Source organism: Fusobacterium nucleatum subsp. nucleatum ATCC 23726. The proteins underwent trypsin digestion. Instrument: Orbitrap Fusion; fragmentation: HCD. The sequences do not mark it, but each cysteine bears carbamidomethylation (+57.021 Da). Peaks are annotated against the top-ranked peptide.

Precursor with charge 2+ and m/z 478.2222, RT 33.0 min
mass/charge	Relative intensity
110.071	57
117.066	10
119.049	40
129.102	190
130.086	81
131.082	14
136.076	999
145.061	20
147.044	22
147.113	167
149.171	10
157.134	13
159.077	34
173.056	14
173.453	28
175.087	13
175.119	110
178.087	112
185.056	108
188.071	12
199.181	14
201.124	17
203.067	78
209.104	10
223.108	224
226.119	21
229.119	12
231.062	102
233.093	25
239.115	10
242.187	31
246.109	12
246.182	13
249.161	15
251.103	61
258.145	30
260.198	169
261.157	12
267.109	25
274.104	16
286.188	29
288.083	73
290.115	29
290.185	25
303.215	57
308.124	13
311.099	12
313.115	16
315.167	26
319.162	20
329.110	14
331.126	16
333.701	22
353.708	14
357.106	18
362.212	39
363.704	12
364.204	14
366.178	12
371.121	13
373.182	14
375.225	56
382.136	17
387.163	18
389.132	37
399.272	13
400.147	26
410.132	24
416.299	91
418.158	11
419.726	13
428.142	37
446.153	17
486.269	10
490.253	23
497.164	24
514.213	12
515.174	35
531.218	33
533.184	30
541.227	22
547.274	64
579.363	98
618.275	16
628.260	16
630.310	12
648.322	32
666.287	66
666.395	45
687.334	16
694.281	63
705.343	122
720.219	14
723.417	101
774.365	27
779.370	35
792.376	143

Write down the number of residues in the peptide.
9 residues.

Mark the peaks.
117.066 -> internal SG-CO, 129.102 -> y1-H2O+, 130.086 -> y1-NH3+, 131.082 -> internal GT-CO, 136.076 -> Y immonium, 145.061 -> internal SG, 147.113 -> y1+, 159.077 -> internal GT, 173.056 -> internal GD, 201.124 -> internal DL-CO, 203.067 -> internal DD-CO, 223.108 -> a2+, 229.119 -> internal DL, 231.062 -> internal DD, 233.093 -> b2-H2O+, 242.187 -> y2-H2O+, 246.109 -> internal SGT, 251.103 -> b2+, 260.198 -> y2+, 274.104 -> internal TGD, 288.083 -> internal GDD, 290.115 -> b3-H2O+, 308.124 -> b3+, 331.126 -> internal GTGD, 375.225 -> y3+, 389.132 -> internal TGDD, 490.253 -> y4+, 547.274 -> y5+, 630.310 -> y6-H2O+, 648.322 -> y6+, 687.334 -> y7-H2O+, 705.343 -> y7+, 774.365 -> y8-H2O+, 792.376 -> y8+

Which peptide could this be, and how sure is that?
* YSGTGDDLK [secure]

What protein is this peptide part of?
Multifunctional fusion protein (rph, D5RCS6), residues 330 to 338.

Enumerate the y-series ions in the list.
y1, y2, y3, y4, y5, y6, y7 and y8.

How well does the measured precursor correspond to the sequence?
The theoretical value, m/z 478.2220, yields a relative error of +0.4 ppm.